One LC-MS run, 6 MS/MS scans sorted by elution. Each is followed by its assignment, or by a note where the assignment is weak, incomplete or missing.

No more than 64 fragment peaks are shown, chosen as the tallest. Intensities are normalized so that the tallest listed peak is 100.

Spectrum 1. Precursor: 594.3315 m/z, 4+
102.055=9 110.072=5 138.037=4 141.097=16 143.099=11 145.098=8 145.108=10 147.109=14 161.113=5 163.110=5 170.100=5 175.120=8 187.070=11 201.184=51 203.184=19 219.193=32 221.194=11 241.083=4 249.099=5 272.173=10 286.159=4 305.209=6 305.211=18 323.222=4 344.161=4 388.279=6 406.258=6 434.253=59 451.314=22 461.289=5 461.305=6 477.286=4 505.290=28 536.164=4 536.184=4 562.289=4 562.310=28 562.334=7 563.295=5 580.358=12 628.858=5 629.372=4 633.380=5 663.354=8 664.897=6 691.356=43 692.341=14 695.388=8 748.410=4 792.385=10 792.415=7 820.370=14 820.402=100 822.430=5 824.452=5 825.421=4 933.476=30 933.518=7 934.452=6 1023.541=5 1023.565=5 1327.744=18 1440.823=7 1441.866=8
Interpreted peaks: 451.314 = y1 +K[+304.2054], 580.358 = y2 +E, 695.388 = y3 +D, 628.858 = y5^2 +K[+304.2054]E, 1327.744 = y6 +A, 1440.823 = y7 +I, 434.253 = b1 +[+304.2054]-E, 505.290 = b2 +A, 562.310 = b3 +G, 691.356 = b4 +E, 820.402 = b5 +E, 933.476 = b6 +I, 406.258 = a1, 477.286 = a2, 663.354 = a4, 187.070 = int GE, 633.380 = int AK[+304.2054]E, 748.410 = int AK[+304.2054]ED, 102.055 = E immonium, 305.211 = whole tag
Leading candidate: [+304.2054]-EAGEEIIAK[+304.2054]EDEK[+304.2054] selected as M+1 (high, 99%)
Calculated monoisotopic mass: 2372.3203 Da; Cleavages seen: 11 of 12

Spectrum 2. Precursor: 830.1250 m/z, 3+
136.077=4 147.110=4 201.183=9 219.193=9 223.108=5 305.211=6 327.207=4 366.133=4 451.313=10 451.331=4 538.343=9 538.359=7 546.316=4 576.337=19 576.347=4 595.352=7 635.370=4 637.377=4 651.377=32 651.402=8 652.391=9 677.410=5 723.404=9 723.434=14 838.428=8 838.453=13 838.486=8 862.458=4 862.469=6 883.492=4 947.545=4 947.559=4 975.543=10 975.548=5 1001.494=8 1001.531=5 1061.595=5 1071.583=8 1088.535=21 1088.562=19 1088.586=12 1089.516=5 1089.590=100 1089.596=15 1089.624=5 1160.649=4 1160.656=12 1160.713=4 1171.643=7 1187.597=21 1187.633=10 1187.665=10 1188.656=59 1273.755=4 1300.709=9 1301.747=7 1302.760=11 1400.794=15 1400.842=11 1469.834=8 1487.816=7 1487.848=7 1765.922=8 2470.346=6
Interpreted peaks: 451.313 = y1 +K[+304.2054], 538.343 = y2 +S, 652.391 = y3 +N, 723.434 = y4 +A, 838.453 = y5 +D, 1001.531 = y6 +Y, 1088.562 = y7 +S, 1187.633 = y8 +V, 1300.709 = y9 +L, 576.337 = b2 +[+304.2054]-RD, 862.469 = b5 +GQT, 975.548 = b6 +L, 1089.596 = b7 +N, 1188.656 = b8 +V, 1301.747 = b9 +L, 651.377 = b9^2, 1400.794 = b10 +V, 1487.848 = b11 +S, 1765.922 = b13 +YD, 635.370 = y3-NH3, 1071.583 = b7-H2O, 1171.643 = b8-NH3, 1469.834 = b11-H2O, 947.559 = a6, 1061.595 = a7, 1273.755 = a9, 136.077 = Y immonium, 305.211 = whole tag
Leading candidate: [+304.2054]-RDGQTLNVLVSYDANSK[+304.2054] (medium, 75%)

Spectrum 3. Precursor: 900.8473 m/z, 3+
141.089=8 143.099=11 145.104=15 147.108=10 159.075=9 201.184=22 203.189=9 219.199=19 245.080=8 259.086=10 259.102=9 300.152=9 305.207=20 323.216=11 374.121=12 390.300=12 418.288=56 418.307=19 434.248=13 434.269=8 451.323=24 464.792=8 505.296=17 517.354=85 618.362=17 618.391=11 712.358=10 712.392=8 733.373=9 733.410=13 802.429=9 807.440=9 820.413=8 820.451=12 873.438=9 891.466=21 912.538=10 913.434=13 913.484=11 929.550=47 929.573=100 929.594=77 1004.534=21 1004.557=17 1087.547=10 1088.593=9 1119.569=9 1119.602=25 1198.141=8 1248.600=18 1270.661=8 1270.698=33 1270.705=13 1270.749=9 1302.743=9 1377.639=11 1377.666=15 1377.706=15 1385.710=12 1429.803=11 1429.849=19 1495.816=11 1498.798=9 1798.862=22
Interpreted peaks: 929.573 = y5, 1270.705 = y8 +PED, 1385.710 = y9 +D, 1498.798 = y10 +L, 418.288 = b1 +[+304.2054]-L, 517.354 = b2 +V, 1429.803 = b12, 912.538 = b7-H2O, 390.300 = a1, 305.207 = whole tag
Leading candidate: [+304.2054]-LVPSGTAASLLDPEDPPQK[+304.2054]R selected as M+1 (fairly high, 90%)
Calculated monoisotopic mass: 2698.5115 Da; Cleavages seen: 6 of 19

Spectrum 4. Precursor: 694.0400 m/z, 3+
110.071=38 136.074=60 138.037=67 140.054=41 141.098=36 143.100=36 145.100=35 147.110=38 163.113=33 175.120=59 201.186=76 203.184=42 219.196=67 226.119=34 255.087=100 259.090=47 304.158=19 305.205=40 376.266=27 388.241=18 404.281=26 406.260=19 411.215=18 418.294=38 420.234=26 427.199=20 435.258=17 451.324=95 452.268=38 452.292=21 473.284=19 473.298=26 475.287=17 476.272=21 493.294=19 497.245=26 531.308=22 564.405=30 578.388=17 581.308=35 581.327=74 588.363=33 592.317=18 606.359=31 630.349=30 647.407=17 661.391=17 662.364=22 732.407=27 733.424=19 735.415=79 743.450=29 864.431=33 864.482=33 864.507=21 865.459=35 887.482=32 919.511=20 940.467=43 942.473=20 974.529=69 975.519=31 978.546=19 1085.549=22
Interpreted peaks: 175.120 = y1 +R, 304.158 = y2 +E, 630.349 = y5 +VNL, 743.450 = y6 +L, 887.482 = y8 +GS, 974.529 = y9 +S, 406.260 = b1 +[+304.2054]-T, 493.294 = b2 +S, 735.415 = b4 +LE, 1085.549 = y10-NH3, 475.287 = b2-H2O, 588.363 = b3-H2O, 578.388 = a3
Leading candidate: [+304.2054]-TSLEELQSGSLVNLER selected as M+1 (fairly high, 90%); [+304.2054]-TSLEELQ[+0.9840]SGSLVNLER (very low, 10%)
Either deamidation, or the instrument picked a heavier isotope.
Calculated monoisotopic mass: 2078.1162 Da; Cleavages seen: 9 of 15

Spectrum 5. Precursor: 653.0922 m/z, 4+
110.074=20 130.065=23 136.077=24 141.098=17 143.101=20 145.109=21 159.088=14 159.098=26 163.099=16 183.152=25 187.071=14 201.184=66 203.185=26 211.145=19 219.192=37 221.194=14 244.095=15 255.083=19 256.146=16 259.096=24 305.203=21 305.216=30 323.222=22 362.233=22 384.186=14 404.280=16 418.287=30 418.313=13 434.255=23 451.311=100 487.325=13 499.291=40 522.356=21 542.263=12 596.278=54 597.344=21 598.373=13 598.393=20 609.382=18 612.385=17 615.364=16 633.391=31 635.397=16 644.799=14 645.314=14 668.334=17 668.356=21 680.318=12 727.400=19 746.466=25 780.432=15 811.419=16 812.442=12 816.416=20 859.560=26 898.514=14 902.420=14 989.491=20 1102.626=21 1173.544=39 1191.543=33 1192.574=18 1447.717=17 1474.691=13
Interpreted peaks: 451.311 = y1 +K[+304.2054], 522.356 = y2 +A, 609.382 = y3 +S, 305.203 = y3^2, 362.233 = b1 +[+304.2054]-G, 499.291 = b2 +H, 612.385 = b3 +I, 727.400 = b4 +D, 989.491 = b6 +FD, 1191.543 = b8 +SD, 596.278 = b8^2, 644.799 = b9^2 +P, 1474.691 = b10 +W, 1173.544 = b8-H2O, 110.074 = H immonium, 159.088 = W immonium
Leading candidate: [+304.2054]-GHIDFDSDPWPLISDSAK[+304.2054] selected as M+1 (high, 99%)
Calculated monoisotopic mass: 2607.3430 Da; Cleavages seen: 11 of 17

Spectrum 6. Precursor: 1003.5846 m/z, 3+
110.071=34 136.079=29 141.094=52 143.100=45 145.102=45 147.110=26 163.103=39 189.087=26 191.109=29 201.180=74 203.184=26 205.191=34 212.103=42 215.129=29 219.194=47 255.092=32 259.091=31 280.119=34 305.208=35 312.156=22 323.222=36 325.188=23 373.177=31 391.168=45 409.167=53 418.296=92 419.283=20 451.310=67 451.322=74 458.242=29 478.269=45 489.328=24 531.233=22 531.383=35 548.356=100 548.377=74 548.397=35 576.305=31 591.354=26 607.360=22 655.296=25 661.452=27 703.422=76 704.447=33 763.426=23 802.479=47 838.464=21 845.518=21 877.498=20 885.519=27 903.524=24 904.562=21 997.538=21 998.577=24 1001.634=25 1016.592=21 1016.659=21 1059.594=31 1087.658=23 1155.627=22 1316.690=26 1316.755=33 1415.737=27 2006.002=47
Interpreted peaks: 451.322 = y1 +K[+304.2054], 548.377 = y2 +P, 661.452 = y3 +L, 418.296 = b1 +[+304.2054]-L, 531.383 = b2 +L, 703.422 = b4 +GD, 1087.658 = b8, 1316.755 = b11 +N[+0.9840]GG, 885.519 = b6-H2O, 325.188 = int PNI, 110.071 = H immonium
Leading candidate: [+304.2054]-LLGDVTIAN[+0.9840]GGVMPNIHNLLLPK[+304.2054] (low, 60%); [+304.2054]-LLGDVTIANGGVMPNIHNLLLPK[+304.2054] selected as M+1 (very low, 5%)
Either deamidation, or the instrument picked a heavier isotope.

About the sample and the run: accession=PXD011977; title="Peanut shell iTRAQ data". Sampled organism(s): Arachis hypogaea. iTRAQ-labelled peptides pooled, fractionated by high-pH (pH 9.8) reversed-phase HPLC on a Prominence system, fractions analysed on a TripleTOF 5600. The sample: run type: fraction series; material: shell; extract: high-pH reversed-phase peptide fraction; itraq channels: mixed treatment conditions. Digestion was done with trypsin. For these measurements the instrument was TripleTOF 5600.